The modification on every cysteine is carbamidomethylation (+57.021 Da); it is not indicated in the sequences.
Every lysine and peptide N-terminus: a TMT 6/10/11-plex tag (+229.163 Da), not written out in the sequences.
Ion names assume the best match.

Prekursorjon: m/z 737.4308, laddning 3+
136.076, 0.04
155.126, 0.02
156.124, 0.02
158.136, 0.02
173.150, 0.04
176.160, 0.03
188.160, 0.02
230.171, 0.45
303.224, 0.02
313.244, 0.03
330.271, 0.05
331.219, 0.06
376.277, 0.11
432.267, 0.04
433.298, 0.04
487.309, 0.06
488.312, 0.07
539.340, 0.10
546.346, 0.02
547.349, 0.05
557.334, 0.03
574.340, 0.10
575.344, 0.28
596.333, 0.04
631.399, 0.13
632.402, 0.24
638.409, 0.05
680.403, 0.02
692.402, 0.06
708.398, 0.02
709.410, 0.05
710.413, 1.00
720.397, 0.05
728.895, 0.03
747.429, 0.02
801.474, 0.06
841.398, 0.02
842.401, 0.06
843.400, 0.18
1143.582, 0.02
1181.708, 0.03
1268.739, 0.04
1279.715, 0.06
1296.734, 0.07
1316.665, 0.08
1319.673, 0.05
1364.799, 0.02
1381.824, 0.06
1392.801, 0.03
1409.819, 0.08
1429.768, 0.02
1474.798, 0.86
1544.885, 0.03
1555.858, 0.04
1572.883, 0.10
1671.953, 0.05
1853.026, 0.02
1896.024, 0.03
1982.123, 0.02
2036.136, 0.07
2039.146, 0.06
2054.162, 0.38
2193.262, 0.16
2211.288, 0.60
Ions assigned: 376.277 -> y(1) +K, 539.340 -> y(2) +Y, 638.409 -> y(3) +V, 801.474 -> y(4) +Y, 1296.734 -> b(7), 1409.819 -> b(8) +I, 1572.883 -> b(9) +Y, 1671.953 -> b(10) +V, 1279.715 -> b(7)-NH3, 1392.801 -> b(8)-NH3, 1555.858 -> b(9)-NH3, 1268.739 -> a(7), 1381.824 -> a(8), 1544.885 -> a(9), 136.076 -> imm. Y, 230.171 -> cleaved tag
Match: SRKESYSIYVYK
Match confidence: good
Precursor error: -0.4 ppm | Bond coverage: 5 of 11 | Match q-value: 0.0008 | Stretches of unproven order: S1-S7

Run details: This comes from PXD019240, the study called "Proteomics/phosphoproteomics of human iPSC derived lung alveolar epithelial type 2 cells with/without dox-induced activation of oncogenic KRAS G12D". Sampled organism(s): Homo sapiens. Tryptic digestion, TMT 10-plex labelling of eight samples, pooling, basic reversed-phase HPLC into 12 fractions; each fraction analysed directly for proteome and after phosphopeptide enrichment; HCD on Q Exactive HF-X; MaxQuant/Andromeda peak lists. The sample: strain: iPSC line with NKX2-1 GFP and SFTPC tdTomato reporters; material: iPSC-derived alveolar epithelial type 2 cells; genotype: doxycycline-inducible KRAS G12D in AAVS1; extract: whole proteome; tmt mix: doxycycline vs vehicle. For digestion, trypsin was used. Spectra from Q Exactive HF-X. Fragment m/z values are singly charged equivalents where a charge could be assigned, and as recorded otherwise.